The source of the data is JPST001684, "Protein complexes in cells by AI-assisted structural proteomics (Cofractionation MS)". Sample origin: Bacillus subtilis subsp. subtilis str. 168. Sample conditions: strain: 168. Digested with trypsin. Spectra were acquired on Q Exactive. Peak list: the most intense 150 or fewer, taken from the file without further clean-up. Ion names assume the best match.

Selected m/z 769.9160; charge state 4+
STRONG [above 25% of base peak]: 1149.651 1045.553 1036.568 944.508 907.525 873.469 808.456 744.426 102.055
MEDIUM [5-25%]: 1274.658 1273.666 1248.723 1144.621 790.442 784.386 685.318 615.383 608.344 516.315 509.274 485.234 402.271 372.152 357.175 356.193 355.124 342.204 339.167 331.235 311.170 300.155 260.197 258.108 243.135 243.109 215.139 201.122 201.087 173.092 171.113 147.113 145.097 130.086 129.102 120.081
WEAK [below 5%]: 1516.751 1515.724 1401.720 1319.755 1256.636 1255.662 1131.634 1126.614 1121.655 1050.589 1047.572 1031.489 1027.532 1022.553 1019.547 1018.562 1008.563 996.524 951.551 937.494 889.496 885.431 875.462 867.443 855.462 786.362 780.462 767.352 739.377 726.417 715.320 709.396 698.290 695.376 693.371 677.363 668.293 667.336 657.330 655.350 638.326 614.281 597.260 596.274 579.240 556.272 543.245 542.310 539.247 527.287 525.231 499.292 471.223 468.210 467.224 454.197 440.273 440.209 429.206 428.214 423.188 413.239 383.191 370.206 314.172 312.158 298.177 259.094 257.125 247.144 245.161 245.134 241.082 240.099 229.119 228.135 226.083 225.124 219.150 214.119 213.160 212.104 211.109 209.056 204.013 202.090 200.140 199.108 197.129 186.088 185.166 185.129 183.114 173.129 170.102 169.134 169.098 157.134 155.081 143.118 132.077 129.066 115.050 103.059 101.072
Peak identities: none
Possible peptides: no reliable match
Measured neutral mass: 3075.635 Da